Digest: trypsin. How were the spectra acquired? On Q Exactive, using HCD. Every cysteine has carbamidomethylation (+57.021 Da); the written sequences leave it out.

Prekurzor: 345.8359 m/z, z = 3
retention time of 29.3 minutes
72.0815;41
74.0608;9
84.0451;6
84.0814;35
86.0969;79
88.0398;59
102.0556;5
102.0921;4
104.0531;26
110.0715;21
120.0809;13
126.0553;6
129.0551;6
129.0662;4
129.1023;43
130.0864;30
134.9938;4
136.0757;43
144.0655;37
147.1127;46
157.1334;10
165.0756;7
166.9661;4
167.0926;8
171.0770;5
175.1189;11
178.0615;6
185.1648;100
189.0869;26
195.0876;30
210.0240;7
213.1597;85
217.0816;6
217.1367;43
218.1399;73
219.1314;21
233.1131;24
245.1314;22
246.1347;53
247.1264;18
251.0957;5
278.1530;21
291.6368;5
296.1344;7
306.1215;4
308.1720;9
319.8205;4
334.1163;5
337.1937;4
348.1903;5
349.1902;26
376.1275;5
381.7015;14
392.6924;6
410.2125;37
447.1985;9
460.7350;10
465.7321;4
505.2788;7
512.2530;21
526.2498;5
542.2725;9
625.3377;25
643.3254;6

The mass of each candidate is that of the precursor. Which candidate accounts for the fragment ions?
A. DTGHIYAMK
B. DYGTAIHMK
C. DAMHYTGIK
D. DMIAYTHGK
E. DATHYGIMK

A: DTGHIYAMK.

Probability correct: 0.99
Peak identities: {"86.0969": "imm. L/I", "88.0398": "a1", "147.1127": "y1", "136.0757": "imm. Y", "129.1023": "y1-H2O", "410.2125": "y7++", "84.0814": "imm. K-NH3", "130.0864": "y1-NH3", "349.1902": "y3", "104.0531": "imm. M", "189.0869": "a2", "625.3377": "y5", "512.2530": "y4", "278.1530": "y2", "110.0715": "imm. H", "381.7015": "y6++", "460.7350": "y8++", "308.1720": "int. GHI", "74.0608": "y1++", "296.1344": "int. TGH", "217.0816": "b2", "348.1903": "int. IYA"}